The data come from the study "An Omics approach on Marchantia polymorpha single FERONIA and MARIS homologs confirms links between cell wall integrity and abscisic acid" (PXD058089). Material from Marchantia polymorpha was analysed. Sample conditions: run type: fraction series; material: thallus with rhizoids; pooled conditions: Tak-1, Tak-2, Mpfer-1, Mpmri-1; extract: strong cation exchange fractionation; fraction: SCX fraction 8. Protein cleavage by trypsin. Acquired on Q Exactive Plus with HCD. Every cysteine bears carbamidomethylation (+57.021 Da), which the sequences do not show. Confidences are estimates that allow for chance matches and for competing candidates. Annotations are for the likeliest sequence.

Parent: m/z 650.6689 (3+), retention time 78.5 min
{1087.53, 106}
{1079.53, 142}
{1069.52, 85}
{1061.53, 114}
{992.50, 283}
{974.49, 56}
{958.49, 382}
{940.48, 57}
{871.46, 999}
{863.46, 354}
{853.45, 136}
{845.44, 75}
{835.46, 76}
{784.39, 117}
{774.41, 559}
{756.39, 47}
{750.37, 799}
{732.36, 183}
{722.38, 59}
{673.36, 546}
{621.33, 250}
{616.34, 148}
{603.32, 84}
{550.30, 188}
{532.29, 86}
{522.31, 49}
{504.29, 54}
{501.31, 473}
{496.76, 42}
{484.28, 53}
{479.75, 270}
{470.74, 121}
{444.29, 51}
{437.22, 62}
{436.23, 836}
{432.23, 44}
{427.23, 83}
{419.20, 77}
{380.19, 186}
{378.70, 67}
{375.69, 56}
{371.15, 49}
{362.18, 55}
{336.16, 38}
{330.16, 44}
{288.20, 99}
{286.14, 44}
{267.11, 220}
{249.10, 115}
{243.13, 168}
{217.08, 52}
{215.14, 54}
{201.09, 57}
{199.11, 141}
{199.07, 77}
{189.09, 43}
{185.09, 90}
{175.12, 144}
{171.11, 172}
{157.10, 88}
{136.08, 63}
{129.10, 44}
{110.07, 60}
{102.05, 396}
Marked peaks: 102.05 = a1, 110.07 = immonium H, 129.10 = int. GV-CO, 157.10 = int. GV, 171.11 = int. LG, 175.12 = y1, 185.09 = int. SP, 189.09 = int. ES-CO, 199.07 = int. ES-H2O, 199.11 = int. PT, 201.09 = int. AE, 215.14 = int. EL-CO, 217.08 = int. ES, 243.13 = int. EL, 249.10 = b2-H2O, 267.11 = b2, 286.14 = int. SPT, 288.20 = y2, 330.16 = int. LES, 362.18 = b3-H2O, 375.69 = b7++, 378.70 = y8-H2O++, 380.19 = b3, 419.20 = b4-H2O, 427.23 = y9-H2O++, 432.23 = b8++, 436.23 = y9++, 444.29 = y4, 470.74 = y10-H2O++, 479.75 = y10++, 496.76 = b9++, 501.31 = y5, 522.31 = a5, 532.29 = b5-H2O, 550.30 = b5, 603.32 = b6-H2O, 616.34 = y6, 621.33 = b6, 673.36 = y7, 722.38 = a7, 732.36 = b7-H2O, 750.37 = b7, 756.39 = y8-H2O, 774.41 = y8, 835.46 = a8, 845.44 = b8-H2O, 853.45 = y9-H2O, 863.46 = b8, 871.46 = y9, 940.48 = y10-H2O, 958.49 = y10, 974.49 = b9-H2O, 992.50 = b9, 1061.53 = b10-H2O, 1069.52 = y11-H2O, 1079.53 = b10, 1087.53 = y11
Peptide call: EHLGLAELESPTGDGGVLR (0.99)
Calculated mass: 1948.9854 Da | Precursor error: -0.3 ppm | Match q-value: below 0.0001 | Protein: PABS domain-containing protein (AXG93_1847s1270, A0A176VIP8) | Measured neutral mass: 1948.985 Da | Order not shown by the fragments: E1-H2, G4-L5, G16-V17